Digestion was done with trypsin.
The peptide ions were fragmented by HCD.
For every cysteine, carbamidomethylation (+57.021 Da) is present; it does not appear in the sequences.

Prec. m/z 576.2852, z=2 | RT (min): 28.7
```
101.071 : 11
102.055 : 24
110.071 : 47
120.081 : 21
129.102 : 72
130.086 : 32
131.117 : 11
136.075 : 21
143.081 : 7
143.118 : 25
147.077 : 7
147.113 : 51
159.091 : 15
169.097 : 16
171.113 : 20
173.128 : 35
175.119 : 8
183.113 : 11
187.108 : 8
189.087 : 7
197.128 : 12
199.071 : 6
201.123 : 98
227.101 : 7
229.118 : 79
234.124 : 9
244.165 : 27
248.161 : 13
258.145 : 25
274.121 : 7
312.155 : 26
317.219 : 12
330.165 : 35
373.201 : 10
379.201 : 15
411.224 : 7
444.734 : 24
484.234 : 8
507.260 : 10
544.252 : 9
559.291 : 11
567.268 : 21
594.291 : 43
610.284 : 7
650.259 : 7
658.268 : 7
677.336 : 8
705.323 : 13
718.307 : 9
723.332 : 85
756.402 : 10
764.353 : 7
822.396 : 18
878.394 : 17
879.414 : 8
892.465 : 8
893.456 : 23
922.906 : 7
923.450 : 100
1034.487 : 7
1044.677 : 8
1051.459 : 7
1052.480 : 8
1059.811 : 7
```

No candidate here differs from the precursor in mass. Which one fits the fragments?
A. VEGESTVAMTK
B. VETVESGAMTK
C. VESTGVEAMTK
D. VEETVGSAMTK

Option: B; peptide: VETVESGAMTK. Counting the matched b and y ions gives 6 for A, 11 for B, 6 for C and 7 for D.

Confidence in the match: 99%
Ions assigned:
- immonium E, 102.055
- y(1)-H2O, 129.102
- y(1)-NH3, 130.086
- y(1), 147.113
- a(2), 201.123
- b(2), 229.118
- y(2), 248.161
- b(3)-H2O, 312.155
- b(3), 330.165
- y(3), 379.201
- b(4)-H2O, 411.224
- y(5), 507.260
- y(6), 594.291
- y(7)-H2O, 705.323
- y(7), 723.332
- y(8), 822.396
- y(9), 923.450
- y(10)-H2O, 1034.487
- y(10), 1052.480